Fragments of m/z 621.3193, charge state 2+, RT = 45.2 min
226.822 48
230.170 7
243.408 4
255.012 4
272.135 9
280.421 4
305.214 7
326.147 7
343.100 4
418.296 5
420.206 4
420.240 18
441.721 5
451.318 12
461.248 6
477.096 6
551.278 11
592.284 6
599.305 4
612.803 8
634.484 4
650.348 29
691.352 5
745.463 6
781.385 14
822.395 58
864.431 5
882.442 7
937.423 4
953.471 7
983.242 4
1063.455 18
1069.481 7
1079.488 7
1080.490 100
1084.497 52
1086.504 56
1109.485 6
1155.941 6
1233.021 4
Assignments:
- 461.248: y4
- 592.284: y5 +M
- 691.352: y6 +V
- 822.395: y7 +M
- 420.240: b1 +[TMTpro]-D
- 551.278: b2 +M
- 650.348: b3 +V
- 781.385: b4 +M
- 882.442: b5 +T
- 953.471: b6 +A
- 272.135: y2-NH3
- 864.431: b5-H2O
- 612.803: prec-NH3++
- 305.214: cleaved tag
Suggested sequence: [TMTpro]-DMVMTANR
Certainty: 99%
Next best: none in contention
Mods: a TMTpro tag on the N-terminus; Chemical formula: C44[13C]7H89N13[15N]2O16S2; Theoretical neutral mass: 1240.6229 Da; Share of listed intensity explained: 33%; Bonds covered: 6 of 7; Source protein: Uncharacterized protein (Bd1584, Q6MMP2); Residues: 178-185; Species: Bdellovibrio bacteriovorus; Measured neutral mass: 1240.624 Da

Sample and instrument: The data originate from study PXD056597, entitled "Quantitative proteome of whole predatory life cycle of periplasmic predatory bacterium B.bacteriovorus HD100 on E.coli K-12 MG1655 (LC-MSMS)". Source species: Bdellovibrio bacteriovorus HD100. Experimental condition: strain: HD100 and K-12 MG1655; material: cell pellet; genotype: wild type; medium: Ca/HEPES buffer. Digestion: trypsin. Instrument for these spectra: Orbitrap Fusion Lumos.